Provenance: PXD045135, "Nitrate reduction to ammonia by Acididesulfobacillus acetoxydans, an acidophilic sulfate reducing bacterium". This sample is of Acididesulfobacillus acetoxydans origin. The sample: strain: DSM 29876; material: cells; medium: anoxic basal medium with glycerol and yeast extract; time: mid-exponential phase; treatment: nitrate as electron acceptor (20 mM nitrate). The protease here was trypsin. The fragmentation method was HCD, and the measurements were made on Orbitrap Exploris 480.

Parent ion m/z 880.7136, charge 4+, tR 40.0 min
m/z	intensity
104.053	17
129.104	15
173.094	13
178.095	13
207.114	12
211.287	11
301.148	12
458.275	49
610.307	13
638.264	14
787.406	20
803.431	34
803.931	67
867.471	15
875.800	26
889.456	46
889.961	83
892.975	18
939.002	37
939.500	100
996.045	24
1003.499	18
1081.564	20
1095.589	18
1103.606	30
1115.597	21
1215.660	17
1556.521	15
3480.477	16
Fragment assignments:
889.961 y17^2 iso1
458.275 y4
889.456 y17^2
939.002 y18^2
803.431 y15^2
104.053 imm M
173.094 b2
Proposed peptides:
- TAMESIQQIVDVNTIVGDPVETHDGSVIIPVSR	60%
Precursor neutral mass: 3518.825 Da